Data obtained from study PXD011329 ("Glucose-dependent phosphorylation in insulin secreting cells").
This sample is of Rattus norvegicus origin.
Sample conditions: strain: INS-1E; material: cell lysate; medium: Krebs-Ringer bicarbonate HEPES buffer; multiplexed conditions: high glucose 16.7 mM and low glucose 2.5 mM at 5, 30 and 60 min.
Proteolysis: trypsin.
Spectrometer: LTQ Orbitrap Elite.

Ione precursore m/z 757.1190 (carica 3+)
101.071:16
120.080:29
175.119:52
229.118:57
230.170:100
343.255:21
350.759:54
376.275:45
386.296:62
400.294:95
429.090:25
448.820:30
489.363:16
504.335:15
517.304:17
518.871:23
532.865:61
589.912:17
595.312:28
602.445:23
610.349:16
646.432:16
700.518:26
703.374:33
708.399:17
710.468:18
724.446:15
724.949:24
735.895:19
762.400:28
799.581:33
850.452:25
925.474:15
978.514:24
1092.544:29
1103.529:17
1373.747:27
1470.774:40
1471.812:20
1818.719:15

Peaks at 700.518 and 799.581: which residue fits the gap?
gap=99.063; residue=valine (V); residue mass=99.068

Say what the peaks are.
* 101.071 = immonium Q
* 120.080 = immonium F
* 175.119 = y1
* 229.118 = internal LD
* 230.170 = intact tag
* 343.255 = b1
* 350.759 = b2++
* 400.294 = b3++
* 448.820 = b4++
* 532.865 = b6++
* 646.432 = b8++
* 700.518 = b2
* 703.374 = y6
* 735.895 = y13++
* 799.581 = b3
* 850.452 = y7
* 1092.544 = y9
* 1470.774 = y13

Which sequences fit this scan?
(tmt)-LK(tmt)VPPAINQFTQALDR
Confidence: 0.99
Alternative assignments: none in contention